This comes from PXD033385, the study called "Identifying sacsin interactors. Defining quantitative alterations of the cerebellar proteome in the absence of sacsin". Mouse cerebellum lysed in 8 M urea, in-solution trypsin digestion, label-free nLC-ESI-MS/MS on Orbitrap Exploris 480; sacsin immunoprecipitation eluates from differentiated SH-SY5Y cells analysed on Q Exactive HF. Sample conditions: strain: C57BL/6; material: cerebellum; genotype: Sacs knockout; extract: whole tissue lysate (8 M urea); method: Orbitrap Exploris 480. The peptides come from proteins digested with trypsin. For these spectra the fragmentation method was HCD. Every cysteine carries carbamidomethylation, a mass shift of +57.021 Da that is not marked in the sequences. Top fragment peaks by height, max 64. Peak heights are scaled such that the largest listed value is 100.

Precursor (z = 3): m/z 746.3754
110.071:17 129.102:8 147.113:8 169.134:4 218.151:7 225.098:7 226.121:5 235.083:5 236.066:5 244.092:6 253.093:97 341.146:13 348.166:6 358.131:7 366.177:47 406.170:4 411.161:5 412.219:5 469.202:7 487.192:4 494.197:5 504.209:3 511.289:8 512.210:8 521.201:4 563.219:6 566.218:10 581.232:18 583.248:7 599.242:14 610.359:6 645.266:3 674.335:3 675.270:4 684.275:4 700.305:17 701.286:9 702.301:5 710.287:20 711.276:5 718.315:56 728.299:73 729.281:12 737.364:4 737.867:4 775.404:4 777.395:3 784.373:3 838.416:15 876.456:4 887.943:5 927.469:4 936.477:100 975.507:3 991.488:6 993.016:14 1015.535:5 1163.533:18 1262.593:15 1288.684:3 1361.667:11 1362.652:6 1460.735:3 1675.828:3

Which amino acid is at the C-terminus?
Lysine, i.e. K.

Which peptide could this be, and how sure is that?
DHLPVSQVVVGDTDRQGSEAK - 99%

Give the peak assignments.
H immonium 110.071, y1-H2O 129.102, y1 147.113, y2 218.151, a2 225.098, b2-H2O 235.083, b2 253.093, b3-H2O 348.166, b3 366.177, internal PVSQ 412.219, internal PVSQV 511.289, internal PVSQVV 610.359, y7 775.404, b7 777.395, y16++ 838.416, b8 876.456, y17++ 887.943, y18-H2O++ 927.469, y18++ 936.477, y9 991.488, y19++ 993.016, y11 1163.533, y12 1262.593, y13 1361.667, y14 1460.735, y16 1675.828

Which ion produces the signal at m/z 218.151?
m/z 218.151 corresponds to y2, i.e. the last 2 residues (AK), charge 1+.

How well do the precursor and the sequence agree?
Compared with the calculated m/z (746.3767), the error amounts to -1.8 ppm.

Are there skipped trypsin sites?
Yes, 1: after R15.

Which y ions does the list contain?
y1, y2, y7, y9, y11, y12, y13, y14, y16, y17, y18 and y19.